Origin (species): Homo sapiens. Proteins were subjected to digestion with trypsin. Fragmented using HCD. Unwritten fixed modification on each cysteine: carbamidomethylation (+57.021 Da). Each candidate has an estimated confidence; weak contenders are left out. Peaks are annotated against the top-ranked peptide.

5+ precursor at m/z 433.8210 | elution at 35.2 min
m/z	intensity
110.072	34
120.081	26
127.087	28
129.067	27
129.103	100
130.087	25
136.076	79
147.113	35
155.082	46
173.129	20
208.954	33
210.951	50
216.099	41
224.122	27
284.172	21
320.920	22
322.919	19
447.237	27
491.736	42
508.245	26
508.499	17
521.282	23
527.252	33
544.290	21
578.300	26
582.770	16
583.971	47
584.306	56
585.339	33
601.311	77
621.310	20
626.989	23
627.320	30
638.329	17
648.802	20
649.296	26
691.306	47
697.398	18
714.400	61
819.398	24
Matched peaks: {"y1-H2O+": 129.103, "Y immonium": 136.076, "y14+++ M+1": 584.306, "y14+++": 583.971, "y5+": 691.306, "y7++": 491.736, "b2+": 216.099, "y1+": 147.113, "H immonium": 110.072, "y8++": 527.252, "y15+++ M+1": 627.320, "y3+": 447.237, "y3++": 224.122, "y1-NH3+": 130.087, "y6+": 819.398, "y15+++": 626.989, "y2+": 284.172, "y10++": 648.802, "y9-H2O++": 582.770}
Best match: TNAEIRAINEAYKEDYHK - 99%
Elemental formula: C94H145N27O32; Precursor mass error: +6.3 ppm; Intensity explained: 53%; Source protein: Annexin A6 (ANXA6, P08133); Protein positions: 466-483; Observed mass: 2164.069 Da; Order not shown by the fragments: T1-N2, I5-I8, N9-E10, E14-D15